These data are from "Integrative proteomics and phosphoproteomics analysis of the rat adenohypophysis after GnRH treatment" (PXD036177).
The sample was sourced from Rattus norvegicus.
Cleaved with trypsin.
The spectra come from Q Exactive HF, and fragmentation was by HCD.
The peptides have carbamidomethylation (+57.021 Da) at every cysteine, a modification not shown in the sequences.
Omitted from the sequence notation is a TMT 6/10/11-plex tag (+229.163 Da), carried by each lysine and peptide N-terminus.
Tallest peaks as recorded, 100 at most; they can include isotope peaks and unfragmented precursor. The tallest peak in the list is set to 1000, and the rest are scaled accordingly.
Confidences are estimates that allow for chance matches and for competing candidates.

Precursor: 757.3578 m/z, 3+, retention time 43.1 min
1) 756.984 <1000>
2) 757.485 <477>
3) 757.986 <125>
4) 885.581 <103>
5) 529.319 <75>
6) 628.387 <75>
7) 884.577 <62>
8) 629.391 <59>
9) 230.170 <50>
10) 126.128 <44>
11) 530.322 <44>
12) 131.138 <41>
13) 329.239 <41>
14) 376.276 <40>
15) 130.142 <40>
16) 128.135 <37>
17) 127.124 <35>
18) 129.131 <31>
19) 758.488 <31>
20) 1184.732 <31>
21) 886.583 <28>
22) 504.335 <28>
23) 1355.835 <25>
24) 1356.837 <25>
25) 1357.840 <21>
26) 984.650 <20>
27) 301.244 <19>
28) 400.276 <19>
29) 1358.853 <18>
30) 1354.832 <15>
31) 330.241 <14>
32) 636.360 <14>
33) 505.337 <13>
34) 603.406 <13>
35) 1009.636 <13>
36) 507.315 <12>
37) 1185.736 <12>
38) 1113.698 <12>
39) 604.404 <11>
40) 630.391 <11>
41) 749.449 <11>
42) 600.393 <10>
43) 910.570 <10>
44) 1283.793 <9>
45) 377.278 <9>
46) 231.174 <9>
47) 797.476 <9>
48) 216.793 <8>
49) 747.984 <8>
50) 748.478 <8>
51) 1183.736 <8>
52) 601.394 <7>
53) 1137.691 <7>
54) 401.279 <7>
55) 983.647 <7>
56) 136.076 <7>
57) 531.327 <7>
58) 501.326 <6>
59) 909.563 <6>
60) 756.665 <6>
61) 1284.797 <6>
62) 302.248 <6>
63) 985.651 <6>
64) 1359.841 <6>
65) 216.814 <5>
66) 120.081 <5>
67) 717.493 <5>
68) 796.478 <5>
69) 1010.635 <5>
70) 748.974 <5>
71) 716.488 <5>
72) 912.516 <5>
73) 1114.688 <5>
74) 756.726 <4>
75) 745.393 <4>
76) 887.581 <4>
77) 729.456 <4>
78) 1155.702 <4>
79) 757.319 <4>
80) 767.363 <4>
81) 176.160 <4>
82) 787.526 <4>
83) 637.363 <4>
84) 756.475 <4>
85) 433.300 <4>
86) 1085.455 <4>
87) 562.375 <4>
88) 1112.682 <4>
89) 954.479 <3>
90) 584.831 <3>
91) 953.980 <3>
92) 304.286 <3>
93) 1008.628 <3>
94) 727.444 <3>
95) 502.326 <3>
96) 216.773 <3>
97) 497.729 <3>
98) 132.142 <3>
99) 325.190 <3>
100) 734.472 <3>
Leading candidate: ECTFSCASGEYLEMK - good, 90%
PTMs: only the fixed ones; Elemental formula: C91[13C]8H154N20[15N]2O32S3; Calculated mass: 2269.0471 Da; Mass error: +2.0 ppm; Matched intensity: 13%; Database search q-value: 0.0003; Taxon: Rattus norvegicus; Observed mass: 2269.052 Da; Residues whose order the peaks leave open: E1-F4, S5-A7, S8-E10
Annotation: 120.081 = immonium F, 126.128 = tag reporter, 127.124 = tag reporter, 128.135 = tag reporter, 129.131 = tag reporter, 130.142 = tag reporter, 131.138 = tag reporter, 132.142 = tag reporter isotope, 136.076 = immonium Y, 230.170 = intact tag, 231.174 = intact tag isotope, 376.276 = y1+, 377.278 = y1+ isotope, 507.315 = y2+, 636.360 = y3+, 637.363 = y3+ isotope, 749.449 = y4+, 767.363 = b4+, 912.516 = y5+, 1085.455 = b7+
Likely co-fragmented peptide: VAEVPALVQK (2+, m/z 756.48): 400.276 = b2+, 504.335 = y2+, 529.319 = b3+, 603.406 = y3+, 628.387 = b4+, 716.488 = y4+, 787.526 = y5+, 796.478 = b6+, 884.577 = y6+, 909.563 = b7+, 983.647 = y7+, 1008.628 = b8+